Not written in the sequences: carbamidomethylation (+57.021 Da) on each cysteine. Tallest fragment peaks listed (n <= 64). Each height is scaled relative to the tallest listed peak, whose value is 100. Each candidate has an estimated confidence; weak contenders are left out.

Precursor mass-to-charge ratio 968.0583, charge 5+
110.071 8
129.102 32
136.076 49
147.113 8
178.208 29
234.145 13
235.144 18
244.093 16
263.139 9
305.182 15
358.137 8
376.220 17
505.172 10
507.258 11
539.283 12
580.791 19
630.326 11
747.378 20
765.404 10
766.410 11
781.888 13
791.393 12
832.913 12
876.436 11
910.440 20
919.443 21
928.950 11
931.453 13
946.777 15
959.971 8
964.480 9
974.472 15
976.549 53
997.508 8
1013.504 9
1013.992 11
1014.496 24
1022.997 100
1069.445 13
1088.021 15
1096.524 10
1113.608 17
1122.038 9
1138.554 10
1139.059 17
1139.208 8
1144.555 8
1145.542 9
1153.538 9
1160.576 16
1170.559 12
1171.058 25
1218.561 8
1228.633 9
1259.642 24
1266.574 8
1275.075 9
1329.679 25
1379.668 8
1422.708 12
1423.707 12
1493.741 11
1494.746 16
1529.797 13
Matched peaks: y1 = 147.113, y2 = 234.145, y3 = 305.182, y4 = 376.220, y5 = 539.283, y7 = 766.410, y9 = 976.549, y10 = 1113.608, y11 = 1228.633, y12 = 1329.679, y14 = 1529.797, y14++ = 765.404, y18++ = 974.472, y19++ = 1022.997, y20++ = 1096.524, y21++ = 1153.538, y23++ = 1275.075, b2 = 263.139, b8 = 1013.504, b8++ = 507.258, b9 = 1160.576, b9++ = 580.791, b10 = 1259.642, b10++ = 630.326, b11 = 1422.708, b12 = 1493.741, b19++ = 1088.021, y1-H2O = 129.102, y19-H2O++ = 1013.992, y23-NH3++ = 1266.574, b13-H2O++ = 781.888, b16-H2O++ = 919.443, a2 = 235.144, int. EN = 244.093, int. NEN = 358.137, int. NENM[Oxidation] = 505.172, imm(H) = 110.071, imm(Y) = 136.076, y19-H2O++ isotope = 1014.496, b11 isotope = 1423.707, b12 isotope = 1494.746
Candidate: VYKENIEHFVYASTSSVYGINENM[Oxidation]PSSEDSITDHPLNLYAASK
Confidence in the match: 0.99
Close rivals: none found
Modified residues: oxidation on M24
Molecular formula: C213H319N53O74S
Precursor error: +0.1 ppm
Residues whose order the peaks leave open: V1-Y2, K3-H8, S13-G19, N21-E22, S26-D29, S30-I31, P35-L36, N37-L38

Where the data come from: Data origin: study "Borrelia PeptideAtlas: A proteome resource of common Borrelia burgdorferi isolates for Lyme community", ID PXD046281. The sample under study is from Borreliella burgdorferi. Sample details: run type: fraction series; strain: B31-5A4; extract: total proteome, high pH reversed-phase fractionation; fraction: fraction 6.